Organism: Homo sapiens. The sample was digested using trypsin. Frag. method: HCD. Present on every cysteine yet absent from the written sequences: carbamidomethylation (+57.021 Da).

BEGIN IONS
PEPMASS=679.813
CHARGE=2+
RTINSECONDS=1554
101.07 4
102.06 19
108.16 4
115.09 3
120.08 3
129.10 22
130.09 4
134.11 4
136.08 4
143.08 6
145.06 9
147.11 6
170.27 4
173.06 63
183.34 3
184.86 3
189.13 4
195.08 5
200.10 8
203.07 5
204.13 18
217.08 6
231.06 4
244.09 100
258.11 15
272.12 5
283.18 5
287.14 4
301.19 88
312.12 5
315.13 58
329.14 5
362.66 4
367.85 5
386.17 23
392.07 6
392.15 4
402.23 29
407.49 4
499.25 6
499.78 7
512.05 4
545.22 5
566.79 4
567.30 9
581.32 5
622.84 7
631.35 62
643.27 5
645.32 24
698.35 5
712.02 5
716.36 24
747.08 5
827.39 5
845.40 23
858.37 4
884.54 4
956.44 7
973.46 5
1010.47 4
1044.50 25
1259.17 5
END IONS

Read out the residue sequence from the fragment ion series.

The precursor appears at m/z 679.813 with charge 2+; its neutral mass is 1357.611 Da.

The y series goes from the C-terminus, and its starting value is water plus a proton (19.018):
y1 147.11: +128.09 = K
y2 204.13: +57.02 = G
y3 301.19: +97.06 = P
y4 402.23: +101.04 = T
y? 645.32: +243.09 = tentatively D + Q, or E + N, or G + W, order unknown
y? 716.36: +71.04 = A
y? 845.40: +129.04 = E
y? 973.46: +128.06 = Q
y? 1044.50: +71.04 = A
Whole peptide (MH+) minus the last y ion: 314.12 = tentatively Q + W, order unknown

b ions read from the N-terminal end; the starting point is a proton (1.007):
b? 173.06: +172.05 = tentatively D + G, order unknown
b? 244.09: +71.03 = A
b? 315.13: +71.04 = A
b? 386.17: +71.04 = A
b? 643.27: +257.10 = tentatively A + W, or C(+57.02) + P, or E + Q, order unknown

The steps fix [gap 172.05]AAAQEA[gap 243.09]TPGK, where a mass stands for residues that they leave open.

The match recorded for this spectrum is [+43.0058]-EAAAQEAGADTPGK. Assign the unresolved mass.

[+43.0058]-E weighs 172.048, for the gap of 172.05.
GAD weighs 243.086, for the gap of 243.09.
The peptide's calculated mass is 1357.611 Da.

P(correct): 0.99
Fragment matches: 147.11 [y1] | 204.13 [y2] | 301.19 [y3] | 402.23 [y4] | 645.32 [y7] | 716.36 [y8] | 845.40 [y9] | 973.46 [y10] | 1044.50 [y11] | 173.06 [b1] | 244.09 [b2] | 315.13 [b3] | 386.17 [b4] | 643.27 [b6] | 129.10 [y1-18] | 130.09 [y1-17] | 283.18 [y3-18] | 499.25 [y5-18] | 698.35 [y8-18] | 827.39 [y9-18] | 956.44 [y10-17] | 145.06 [a1] | 287.14 [a3] | 115.09 [internal-AA-28] | 143.08 [internal-AA] | 200.10 [internal-AQ] | 217.08 [internal-DT] | 258.11 [internal-QE] | 329.14 [internal-AQE] | 101.07 [Imm-Q] | 102.06 [Imm-E]